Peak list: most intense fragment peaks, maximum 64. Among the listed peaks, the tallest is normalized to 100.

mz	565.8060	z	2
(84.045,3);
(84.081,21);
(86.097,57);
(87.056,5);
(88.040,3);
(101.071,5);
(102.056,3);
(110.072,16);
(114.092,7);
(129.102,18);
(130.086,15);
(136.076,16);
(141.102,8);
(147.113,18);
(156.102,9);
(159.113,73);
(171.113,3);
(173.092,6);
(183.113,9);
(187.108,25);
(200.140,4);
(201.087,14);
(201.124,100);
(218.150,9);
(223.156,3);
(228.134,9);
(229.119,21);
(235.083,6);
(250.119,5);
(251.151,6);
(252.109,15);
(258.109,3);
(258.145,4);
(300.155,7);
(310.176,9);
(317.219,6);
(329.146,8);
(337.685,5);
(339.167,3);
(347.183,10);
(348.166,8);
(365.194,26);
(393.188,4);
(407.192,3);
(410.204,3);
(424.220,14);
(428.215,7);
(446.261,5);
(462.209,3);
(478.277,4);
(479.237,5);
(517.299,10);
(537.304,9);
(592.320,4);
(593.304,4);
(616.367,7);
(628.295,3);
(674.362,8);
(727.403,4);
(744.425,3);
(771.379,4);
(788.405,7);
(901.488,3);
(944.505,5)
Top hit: SVAEQVAEVAK (99%)
Modifications: none
Calculated mass: 1129.5979 Da
Error: -0.4 ppm
Intensity explained: 50%
Bond coverage: 9 of 10
Protein: Uridylate kinase (pyrH, P65935)
Residues: 34-44
Precursor neutral mass: 1129.597 Da
Stretches of unproven order: S1-V2
Peak assignments: 84.045 Imm-E-H2O, 84.081 Imm-K-NH3, 101.071 Imm-Q, 102.056 Imm-E, 129.102 y1-H2O, 130.086 y1-NH3, 147.113 y1, 159.113 a2, 187.108 b2, 200.140 y2-H2O, 201.124 y2-NH3, 218.150 y2, 258.145 b3, 300.155 internal-VAE, 317.219 y3, 329.146 internal-AEQ, 428.215 internal-VAEQ, 446.261 y4, 517.299 y5, 616.367 y6, 727.403 y7-NH3, 744.425 y7, 944.505 y9
Likely co-fragmented peptide: DIINHLNYK [z=2] - 229.119 b2, 310.176 y2, 424.220 y3, 537.304 y4, 593.304 b5, 674.362 y5, 788.405 y6, 901.488 y7

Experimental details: The sample is from Staphylococcus aureus. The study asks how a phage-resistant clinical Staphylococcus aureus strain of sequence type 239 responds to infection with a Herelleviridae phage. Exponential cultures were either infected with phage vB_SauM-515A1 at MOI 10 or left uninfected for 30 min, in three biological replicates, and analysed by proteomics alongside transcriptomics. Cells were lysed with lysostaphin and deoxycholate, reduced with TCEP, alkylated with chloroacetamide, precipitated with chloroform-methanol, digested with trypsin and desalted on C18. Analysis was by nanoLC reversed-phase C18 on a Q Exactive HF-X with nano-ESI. Experimental condition: strain: SA191REV (sequence type 239); material: cells; medium: LB. Proteolysis was carried out with trypsin.